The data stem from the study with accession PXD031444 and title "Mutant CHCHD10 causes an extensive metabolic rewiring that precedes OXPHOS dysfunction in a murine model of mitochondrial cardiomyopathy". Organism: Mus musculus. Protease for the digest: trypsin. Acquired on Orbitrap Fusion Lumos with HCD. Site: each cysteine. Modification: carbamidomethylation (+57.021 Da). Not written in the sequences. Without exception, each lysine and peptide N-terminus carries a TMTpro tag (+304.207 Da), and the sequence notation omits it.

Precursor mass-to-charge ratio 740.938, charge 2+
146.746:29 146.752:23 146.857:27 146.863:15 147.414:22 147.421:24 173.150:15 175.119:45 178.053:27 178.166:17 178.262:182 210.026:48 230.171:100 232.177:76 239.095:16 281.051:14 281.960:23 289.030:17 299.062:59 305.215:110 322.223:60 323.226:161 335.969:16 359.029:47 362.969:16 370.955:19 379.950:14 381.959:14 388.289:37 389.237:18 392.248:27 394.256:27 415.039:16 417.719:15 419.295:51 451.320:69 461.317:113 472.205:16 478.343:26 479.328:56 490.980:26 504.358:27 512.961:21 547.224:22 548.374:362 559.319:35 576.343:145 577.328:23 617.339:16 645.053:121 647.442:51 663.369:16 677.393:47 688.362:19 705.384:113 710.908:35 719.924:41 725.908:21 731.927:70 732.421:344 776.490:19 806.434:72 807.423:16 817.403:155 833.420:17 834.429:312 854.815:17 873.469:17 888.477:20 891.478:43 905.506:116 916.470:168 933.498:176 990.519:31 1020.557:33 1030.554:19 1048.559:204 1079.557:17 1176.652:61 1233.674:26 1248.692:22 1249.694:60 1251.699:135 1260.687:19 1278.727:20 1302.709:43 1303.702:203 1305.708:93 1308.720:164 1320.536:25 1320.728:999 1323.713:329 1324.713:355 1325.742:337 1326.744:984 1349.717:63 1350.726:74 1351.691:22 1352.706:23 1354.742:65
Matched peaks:
451.320 → y1 +K
548.374 → y2 +P
647.442 → y3 +V
776.490 → y4 +E
1020.557 → y6 +DE
461.317 → b1 +R
576.343 → b2 +D
705.384 → b3 +E
834.429 → b4 +E
417.719 → b4²⁺
933.498 → b5 +V
1030.554 → b6 +P
559.319 → b2-NH3
688.362 → b3-NH3
817.403 → b4-NH3
916.470 → b5-NH3
677.393 → a3
806.434 → a4
905.506 → a5
731.927 → prec-H2O²⁺
732.421 → prec-NH3²⁺
305.215 → intact tag
Proposed sequence: RDEEVPK
Estimated probability: 99%
Other possibilities: none found
Formula: C52[13C]14H111N13[15N]4O20 | Monoisotopic mass: 1479.8542 Da | Protein: Titin (Ttn, A2ASS6) | Position in protein: 34265-34271 | Species: Mus musculus | Order taken from the database: none